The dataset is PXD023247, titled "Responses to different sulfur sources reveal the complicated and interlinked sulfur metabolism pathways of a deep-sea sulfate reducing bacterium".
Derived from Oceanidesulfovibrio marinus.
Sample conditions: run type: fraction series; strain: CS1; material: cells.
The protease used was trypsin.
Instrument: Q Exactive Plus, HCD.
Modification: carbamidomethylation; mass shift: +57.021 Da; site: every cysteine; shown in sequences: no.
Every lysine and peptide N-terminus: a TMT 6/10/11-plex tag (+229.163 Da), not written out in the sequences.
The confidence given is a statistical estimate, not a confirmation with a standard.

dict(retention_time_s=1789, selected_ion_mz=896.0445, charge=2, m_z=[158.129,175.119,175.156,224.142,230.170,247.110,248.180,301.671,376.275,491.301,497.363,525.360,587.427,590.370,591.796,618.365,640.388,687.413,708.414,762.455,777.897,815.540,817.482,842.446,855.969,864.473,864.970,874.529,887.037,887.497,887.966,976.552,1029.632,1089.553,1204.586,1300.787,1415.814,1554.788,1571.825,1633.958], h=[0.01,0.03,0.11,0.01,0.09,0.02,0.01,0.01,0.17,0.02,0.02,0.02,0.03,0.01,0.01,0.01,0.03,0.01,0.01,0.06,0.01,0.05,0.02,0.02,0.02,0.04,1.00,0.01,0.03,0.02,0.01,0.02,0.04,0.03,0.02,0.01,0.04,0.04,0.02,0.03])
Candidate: KLDVDTAVDK (confidence 99%)
PTMs: only the fixed ones | Monoisotopic mass: 1790.0758 Da | Precursor error: -0.8 ppm | Matched intensity: 27% | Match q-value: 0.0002 | Precursor neutral mass: 1790.074 Da
Peak annotations: 230.17: tag ion | 376.28: y1 | 491.30: y2 | 587.43: b1 | 590.37: y3 | 708.41: b9(2+) | 762.46: y5 | 815.54: b3 | 887.04: prec-18(2+) | 976.55: y7 | 1029.63: b5 | 1300.79: b8 | 1415.81: b9